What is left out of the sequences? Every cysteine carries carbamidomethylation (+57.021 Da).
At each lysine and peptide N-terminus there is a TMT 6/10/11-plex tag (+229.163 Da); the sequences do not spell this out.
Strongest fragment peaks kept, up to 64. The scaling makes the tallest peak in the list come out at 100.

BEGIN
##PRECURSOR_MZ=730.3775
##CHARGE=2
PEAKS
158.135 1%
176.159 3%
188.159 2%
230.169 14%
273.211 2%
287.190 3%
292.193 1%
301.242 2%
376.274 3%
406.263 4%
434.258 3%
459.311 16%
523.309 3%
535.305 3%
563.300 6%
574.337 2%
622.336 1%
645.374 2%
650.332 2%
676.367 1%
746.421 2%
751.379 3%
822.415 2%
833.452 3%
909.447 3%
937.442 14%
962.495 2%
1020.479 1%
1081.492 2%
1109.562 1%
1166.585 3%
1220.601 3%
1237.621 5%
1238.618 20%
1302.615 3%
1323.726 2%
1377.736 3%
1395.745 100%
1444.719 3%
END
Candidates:
1. GFESTADM(ox)K | secure, 99%
Formula: C57[13C]8H104N12[15N]2O21S
Monoisotopic mass: 1458.7430 Da
Mass error: -1.8 ppm
Share of listed intensity explained: 38%
Bond coverage: 8 of 8
Labelled peaks: 230.169: intact tag, 287.190: b1, 376.274: y1, 406.263: a2, 434.258: b2, 459.311: y2-CH4SO, 523.309: y2, 535.305: a3, 563.300: b3, 574.337: y3-CH4SO, 622.336: a4, 645.374: y4-CH4SO, 650.332: b4, 746.421: y5-CH4SO, 751.379: b5, 822.415: b6, 833.452: y6-CH4SO, 909.447: a7, 937.442: b7, 962.495: y7-CH4SO, 1020.479: b8-CH4SO, 1109.562: y8-CH4SO

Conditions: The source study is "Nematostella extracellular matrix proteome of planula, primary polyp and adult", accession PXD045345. Organism of origin: Nematostella vectensis. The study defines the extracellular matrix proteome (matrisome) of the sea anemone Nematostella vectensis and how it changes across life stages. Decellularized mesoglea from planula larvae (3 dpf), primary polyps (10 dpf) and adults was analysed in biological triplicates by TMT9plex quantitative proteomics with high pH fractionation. The sample: material: decellularized mesoglea (extracellular matrix). Digestion enzyme: trypsin. Instrument | Q Exactive.